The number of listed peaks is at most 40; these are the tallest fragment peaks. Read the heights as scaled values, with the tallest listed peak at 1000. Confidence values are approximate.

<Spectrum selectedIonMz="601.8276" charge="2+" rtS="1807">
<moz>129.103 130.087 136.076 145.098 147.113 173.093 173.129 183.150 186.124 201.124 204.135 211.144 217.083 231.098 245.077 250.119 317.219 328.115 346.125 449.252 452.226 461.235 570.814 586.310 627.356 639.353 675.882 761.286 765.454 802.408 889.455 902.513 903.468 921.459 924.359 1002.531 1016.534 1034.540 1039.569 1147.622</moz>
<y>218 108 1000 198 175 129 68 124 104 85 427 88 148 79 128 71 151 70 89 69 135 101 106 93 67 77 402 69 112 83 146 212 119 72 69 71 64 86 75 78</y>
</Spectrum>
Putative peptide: LSLSYSIYTR 90%
Calculated mass: 1201.6343 Da
Mass error: +5.3 ppm
Intensity explained: 27%
Backbone bonds with an ion: 4 of 9
Order not fixed by the main ion series: L1-S2, S6-R10
Assigned peaks:
mz,ion
136.076,immonium Y
173.129,a2
201.124,b2
639.353,y5
802.408,y6
889.455,y7
1002.531,y8

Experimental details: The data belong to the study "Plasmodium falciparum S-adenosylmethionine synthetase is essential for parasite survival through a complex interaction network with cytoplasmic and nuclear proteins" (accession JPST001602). Sample conditions: organism: Plasmodium falciparum; strain: NF54; extract: streptavidin pull-down of biotinylated proteins; method: nanoLC-MS/MS Orbitrap Exploris 480 DDA positive mode. Protease used: trypsin. How were the ions fragmented? By HCD.